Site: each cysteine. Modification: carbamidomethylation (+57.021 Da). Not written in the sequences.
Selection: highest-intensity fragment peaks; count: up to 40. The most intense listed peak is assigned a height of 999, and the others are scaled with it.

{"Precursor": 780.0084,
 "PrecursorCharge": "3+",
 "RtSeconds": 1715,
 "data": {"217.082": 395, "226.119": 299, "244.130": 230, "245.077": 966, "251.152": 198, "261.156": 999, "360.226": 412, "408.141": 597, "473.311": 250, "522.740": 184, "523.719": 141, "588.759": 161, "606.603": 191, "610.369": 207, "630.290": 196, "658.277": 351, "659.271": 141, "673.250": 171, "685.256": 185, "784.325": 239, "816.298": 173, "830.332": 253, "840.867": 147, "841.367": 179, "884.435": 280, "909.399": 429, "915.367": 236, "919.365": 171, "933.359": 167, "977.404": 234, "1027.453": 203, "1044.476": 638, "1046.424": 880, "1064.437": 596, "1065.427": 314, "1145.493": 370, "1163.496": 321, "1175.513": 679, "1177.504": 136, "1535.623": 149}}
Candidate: DEYLHGDFSVMCCNHLVNK, confident, 99%
PTMs: only the fixed ones; Elemental formula: C99H148N28O32S3; Error: +2.4 ppm; Explained intensity: 80%; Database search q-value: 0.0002
Ions assigned: 261.156 y2 | 360.226 y3 | 473.311 y4 | 610.369 y5 | 884.435 y7 | 1044.476 y8 | 522.740 y8^2 | 1175.513 y9 | 840.867 y14^2 | 909.399 y15^2 | 245.077 b2 | 408.141 b3 | 658.277 b5 | 830.332 b7 | 977.404 b8 | 1064.437 b9 | 1163.496 b10 | 933.359 b15^2 | 244.130 y2-17 | 1027.453 y8-17 | 1046.424 b9-18 | 523.719 b9-18^2 | 1145.493 b10-18 | 217.082 a2 | 630.290 a5 | 251.152 internal LH | 841.367 y14^2 M+1

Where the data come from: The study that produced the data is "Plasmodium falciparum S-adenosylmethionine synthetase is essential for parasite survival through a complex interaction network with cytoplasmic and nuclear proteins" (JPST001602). enzyme=trypsin. Fragmentation = HCD.